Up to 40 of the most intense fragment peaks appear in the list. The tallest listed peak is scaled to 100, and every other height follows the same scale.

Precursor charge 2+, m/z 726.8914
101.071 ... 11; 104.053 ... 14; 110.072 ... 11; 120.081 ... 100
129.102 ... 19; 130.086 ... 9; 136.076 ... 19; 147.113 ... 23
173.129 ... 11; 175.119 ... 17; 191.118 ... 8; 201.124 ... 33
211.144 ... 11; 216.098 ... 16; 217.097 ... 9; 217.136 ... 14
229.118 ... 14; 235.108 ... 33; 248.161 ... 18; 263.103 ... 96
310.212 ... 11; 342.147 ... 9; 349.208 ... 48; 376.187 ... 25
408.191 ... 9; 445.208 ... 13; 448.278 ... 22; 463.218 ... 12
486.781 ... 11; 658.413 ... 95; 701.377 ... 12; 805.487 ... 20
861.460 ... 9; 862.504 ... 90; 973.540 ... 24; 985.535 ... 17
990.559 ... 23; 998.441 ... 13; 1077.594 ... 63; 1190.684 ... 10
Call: FDLSQGFPLVTTK 99%
Modified residues: none; Matched intensity: 84%; Bond coverage: 10 of 12; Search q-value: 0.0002
Ions assigned:
147.113 y1
248.161 y2
349.208 y3
448.278 y4
658.413 y6
805.487 y7
862.504 y8
990.559 y9
1077.594 y10
1190.684 y11
263.103 b2
376.187 b3
463.218 b4
129.102 y1-H2O
130.086 y1-NH3
973.540 y9-NH3
486.781 y9-H2O²⁺
445.208 b4-H2O
235.108 a2
173.129 internal-LS-CO
201.124 internal-LS
211.144 internal-PL
216.098 internal-SQ
229.118 internal-DL
310.212 internal-PLV
101.071 imm. Q
120.081 imm. F

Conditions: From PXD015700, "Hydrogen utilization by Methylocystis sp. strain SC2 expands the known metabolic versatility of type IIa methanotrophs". Sampled organism(s): Methylocystis hydrogenophila. The sample: strain: SC2; material: cells. Protease used: trypsin. Analysis was carried out on Q Exactive.